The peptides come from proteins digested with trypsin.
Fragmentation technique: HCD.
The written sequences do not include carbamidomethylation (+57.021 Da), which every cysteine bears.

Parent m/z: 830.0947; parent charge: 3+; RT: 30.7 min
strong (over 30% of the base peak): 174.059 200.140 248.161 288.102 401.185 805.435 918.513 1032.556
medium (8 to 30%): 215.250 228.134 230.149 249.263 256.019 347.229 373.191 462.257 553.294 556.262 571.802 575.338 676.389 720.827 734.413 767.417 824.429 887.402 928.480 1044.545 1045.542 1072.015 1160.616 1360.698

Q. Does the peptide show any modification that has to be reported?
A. Yes - acetylation on the N-terminus.

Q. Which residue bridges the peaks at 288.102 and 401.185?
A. Difference 113.083, in line with leucine or isoleucine (L/I) (residue mass 113.084).

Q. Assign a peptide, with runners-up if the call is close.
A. (+42.01)-MNINEKDKLAEQNLETLDVTK (99%)

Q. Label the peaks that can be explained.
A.
288.102 → b2
174.059 → b1
805.435 → y7
200.140 → internal NI-CO
401.185 → b3
918.513 → y8
1032.556 → y9
248.161 → y2
462.257 → y4
347.229 → y3
676.389 → y6
1044.545 → y18^2+
1160.616 → y10
575.338 → y5
373.191 → a3
1360.698 → y12
887.402 → b7
228.134 → internal NI
571.802 → y10-H2O^2+
230.149 → y2-H2O

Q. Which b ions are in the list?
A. b1, b2, b3 and b7.

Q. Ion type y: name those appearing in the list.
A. y2, y3, y4, y5, y6, y7, y8, y9, y10, y12 and y18.

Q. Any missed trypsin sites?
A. The sequence shows 2: after K6 and K8.

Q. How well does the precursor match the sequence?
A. Calculation gives m/z 830.0915, hence an error of +3.9 ppm.